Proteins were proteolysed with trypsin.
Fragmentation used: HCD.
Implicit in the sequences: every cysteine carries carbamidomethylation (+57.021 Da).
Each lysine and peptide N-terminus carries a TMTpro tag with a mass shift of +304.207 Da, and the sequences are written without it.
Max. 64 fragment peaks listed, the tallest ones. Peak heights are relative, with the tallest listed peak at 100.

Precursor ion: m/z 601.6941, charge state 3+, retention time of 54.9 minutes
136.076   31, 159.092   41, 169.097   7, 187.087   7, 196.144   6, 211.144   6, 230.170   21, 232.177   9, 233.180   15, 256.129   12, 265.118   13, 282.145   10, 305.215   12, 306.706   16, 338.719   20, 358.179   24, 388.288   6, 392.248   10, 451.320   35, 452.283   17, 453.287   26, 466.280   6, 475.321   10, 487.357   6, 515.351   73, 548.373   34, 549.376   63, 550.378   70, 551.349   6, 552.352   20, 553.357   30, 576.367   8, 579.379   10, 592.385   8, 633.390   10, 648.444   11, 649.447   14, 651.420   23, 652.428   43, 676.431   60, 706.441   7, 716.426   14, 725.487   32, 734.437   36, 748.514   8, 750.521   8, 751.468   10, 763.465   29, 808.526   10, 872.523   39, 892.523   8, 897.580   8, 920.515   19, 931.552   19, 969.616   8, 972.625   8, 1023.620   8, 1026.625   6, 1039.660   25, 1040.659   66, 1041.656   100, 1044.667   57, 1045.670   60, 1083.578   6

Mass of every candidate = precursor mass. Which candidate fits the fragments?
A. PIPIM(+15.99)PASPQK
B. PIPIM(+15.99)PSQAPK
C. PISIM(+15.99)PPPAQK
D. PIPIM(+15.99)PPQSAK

Answer: A (PIPIM(+15.99)PASPQK).

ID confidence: firm
Annotated peaks: 515.35 b2; 676.43 y3; 872.52 b5; 451.32 y1; 725.49 b4; 763.47 y4; 358.18 int. PIM(+15.99); 338.72 y3^2; 931.55 y6; 305.22 whole tag; 256.13 int. PAS; 579.38 y2; 808.53 b5-CH4SO; 466.28 y6^2; 487.36 a2